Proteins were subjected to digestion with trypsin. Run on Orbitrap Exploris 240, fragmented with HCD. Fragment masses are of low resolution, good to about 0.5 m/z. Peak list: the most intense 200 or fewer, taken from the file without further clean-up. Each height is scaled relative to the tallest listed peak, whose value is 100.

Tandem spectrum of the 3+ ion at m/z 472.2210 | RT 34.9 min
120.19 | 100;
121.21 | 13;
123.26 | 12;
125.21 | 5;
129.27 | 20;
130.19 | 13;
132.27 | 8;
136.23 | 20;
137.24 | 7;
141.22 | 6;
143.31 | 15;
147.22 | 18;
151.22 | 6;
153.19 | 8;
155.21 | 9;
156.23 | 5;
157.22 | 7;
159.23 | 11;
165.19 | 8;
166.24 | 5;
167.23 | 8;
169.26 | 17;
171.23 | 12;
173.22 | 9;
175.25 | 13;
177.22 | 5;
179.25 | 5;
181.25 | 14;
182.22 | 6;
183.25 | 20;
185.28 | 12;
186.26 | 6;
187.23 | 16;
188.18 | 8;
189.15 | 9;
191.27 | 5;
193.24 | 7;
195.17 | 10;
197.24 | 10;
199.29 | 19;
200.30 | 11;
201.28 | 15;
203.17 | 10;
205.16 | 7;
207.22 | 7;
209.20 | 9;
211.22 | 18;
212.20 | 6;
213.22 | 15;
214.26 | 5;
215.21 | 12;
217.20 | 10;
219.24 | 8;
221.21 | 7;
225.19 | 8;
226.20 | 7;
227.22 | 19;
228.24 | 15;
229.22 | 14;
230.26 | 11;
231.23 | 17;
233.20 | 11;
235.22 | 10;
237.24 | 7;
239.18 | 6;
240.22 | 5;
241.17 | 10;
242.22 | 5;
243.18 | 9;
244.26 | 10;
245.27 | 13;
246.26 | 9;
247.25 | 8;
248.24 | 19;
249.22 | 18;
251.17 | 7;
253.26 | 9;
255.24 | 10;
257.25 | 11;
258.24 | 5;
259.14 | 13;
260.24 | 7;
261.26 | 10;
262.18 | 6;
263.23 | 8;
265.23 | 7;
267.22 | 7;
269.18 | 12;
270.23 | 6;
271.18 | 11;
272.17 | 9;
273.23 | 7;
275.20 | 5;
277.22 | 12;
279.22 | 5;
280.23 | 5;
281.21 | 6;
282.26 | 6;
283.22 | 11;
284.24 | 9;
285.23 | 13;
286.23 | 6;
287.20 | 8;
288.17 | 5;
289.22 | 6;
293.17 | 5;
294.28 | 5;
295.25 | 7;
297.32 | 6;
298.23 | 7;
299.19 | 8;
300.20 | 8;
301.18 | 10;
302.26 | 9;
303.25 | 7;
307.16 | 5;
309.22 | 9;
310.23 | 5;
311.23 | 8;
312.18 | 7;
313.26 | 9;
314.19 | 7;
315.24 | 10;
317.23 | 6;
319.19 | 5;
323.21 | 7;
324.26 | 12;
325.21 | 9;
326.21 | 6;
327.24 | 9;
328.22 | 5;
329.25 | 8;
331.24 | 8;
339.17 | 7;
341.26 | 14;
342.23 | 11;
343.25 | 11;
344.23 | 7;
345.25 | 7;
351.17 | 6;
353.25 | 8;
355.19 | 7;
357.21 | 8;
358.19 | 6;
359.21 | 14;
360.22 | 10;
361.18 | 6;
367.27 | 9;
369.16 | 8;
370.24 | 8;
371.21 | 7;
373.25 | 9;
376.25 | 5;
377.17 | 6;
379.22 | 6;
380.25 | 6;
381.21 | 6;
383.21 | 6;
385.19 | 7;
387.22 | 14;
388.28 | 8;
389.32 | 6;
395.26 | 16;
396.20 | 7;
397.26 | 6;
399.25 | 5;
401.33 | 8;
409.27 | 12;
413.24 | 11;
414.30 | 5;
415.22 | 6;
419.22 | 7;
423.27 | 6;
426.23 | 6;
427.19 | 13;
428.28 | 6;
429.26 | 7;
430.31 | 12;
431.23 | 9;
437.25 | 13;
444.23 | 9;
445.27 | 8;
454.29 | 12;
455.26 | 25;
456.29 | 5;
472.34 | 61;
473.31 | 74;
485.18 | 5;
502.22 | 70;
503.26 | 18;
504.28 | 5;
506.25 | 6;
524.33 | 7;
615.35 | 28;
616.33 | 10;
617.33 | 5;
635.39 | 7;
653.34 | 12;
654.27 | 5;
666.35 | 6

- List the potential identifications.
  DRDDLFEEFTK, 0.99

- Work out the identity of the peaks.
  imm. F at 120.19 | y1 at 147.22 | y2 at 248.24 | y5 2+ at 327.24 | a3 at 359.21 | b3 at 387.22 | y3 at 395.26 | b4 at 502.22 | b4 isotope at 503.26 | y4 at 524.33 | b5 at 615.35 | b5 isotope at 616.33 | y5 at 653.34 | y5 isotope at 654.27

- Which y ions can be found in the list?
  y1, y2, y3, y4 and y5.

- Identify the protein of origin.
  Heterogeneous nuclear ribonucleoprotein R isoform X2 (LOC408775, A0A7M7L337), residues 256 to 266.